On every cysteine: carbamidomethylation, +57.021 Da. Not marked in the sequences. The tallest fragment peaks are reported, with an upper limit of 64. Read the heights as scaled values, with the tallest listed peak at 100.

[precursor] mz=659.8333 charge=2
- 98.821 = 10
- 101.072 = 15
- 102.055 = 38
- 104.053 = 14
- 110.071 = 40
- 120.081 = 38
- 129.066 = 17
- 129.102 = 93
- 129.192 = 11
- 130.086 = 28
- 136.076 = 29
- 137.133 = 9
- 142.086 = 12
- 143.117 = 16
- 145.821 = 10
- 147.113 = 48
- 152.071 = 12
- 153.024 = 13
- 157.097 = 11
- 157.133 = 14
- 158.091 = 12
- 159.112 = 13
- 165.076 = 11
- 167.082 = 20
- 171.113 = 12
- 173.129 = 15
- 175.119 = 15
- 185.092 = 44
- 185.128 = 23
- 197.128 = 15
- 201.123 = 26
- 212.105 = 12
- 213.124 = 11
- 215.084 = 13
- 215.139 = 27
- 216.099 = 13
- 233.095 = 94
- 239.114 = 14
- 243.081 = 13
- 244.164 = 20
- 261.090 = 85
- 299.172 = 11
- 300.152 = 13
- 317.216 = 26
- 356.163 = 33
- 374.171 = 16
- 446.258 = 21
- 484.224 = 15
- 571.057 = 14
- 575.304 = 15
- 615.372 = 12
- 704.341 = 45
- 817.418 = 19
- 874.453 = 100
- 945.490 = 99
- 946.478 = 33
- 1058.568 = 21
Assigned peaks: int AG-28 (101.072) | a_1 (102.055) | M immonium (104.053) | int AG (129.066) | y_1-18 (129.102) | y_1-17 (130.086) | int GI-28 (143.117) | y_1 (147.113) | int IA-28 (157.133) | int GI (171.113) | int IA (185.128) | a_2 (233.095) | b_2-18 (243.081) | b_2 (261.090) | int GIE (300.152) | y_3 (317.216) | b_3-18 (356.163) | b_3 (374.171) | y_4 (446.258) | b_5-18 (484.224) | y_5 (575.304) | y_6 (704.341) | y_7 (817.418) | y_8 (874.453) | y_9 (945.490) | y_10 (1058.568)
Shortlist:
1. EMIAGIEEEGLK (high, 99%)
Calculated monoisotopic mass: 1317.6486 Da | Error: +2.6 ppm | Backbone bonds with an ion: 9 of 11 | Taxon: Pseudoramibacter alactolyticus | Precursor neutral mass: 1317.652 Da | Residues whose order the peaks leave open: E1-M2, G10-L11

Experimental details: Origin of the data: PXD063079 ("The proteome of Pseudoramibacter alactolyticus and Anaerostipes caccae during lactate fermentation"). Species listed for the study: Anaerostipes caccae and Pseudoramibacter alactolyticus. Sample details: material: cells; time: mid-exponential phase. Digestion protease: trypsin. Instrument and fragmentation method: Q Exactive, HCD.